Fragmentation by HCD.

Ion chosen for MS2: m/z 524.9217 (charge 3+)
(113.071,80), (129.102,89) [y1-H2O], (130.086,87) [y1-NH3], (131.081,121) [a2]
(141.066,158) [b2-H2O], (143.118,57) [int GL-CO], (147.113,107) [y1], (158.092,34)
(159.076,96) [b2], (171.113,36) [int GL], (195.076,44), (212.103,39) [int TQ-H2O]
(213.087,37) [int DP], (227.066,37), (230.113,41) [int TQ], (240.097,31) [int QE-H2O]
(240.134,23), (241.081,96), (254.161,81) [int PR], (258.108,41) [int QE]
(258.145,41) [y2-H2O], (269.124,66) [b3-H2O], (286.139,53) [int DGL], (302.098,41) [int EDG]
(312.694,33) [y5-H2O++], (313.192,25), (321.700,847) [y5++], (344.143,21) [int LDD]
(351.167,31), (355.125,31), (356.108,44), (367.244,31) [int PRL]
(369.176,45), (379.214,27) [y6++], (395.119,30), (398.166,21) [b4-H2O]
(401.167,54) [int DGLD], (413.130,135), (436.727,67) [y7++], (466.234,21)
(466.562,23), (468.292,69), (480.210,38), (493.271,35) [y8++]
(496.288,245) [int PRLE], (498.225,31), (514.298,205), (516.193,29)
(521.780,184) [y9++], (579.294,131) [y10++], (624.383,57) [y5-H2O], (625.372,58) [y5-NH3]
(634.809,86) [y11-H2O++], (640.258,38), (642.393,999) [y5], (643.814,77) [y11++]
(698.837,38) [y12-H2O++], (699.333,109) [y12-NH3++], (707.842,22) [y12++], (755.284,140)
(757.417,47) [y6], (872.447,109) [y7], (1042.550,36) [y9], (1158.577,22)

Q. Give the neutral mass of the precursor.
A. The calculation (m/z − 1.00728) × 3 returns 1571.743 Da.

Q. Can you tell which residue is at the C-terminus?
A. K (lysine).

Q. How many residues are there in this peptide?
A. Residue count: 14.

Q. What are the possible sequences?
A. GTQEDGLDDPRLEK
How sure: almost certain, 99%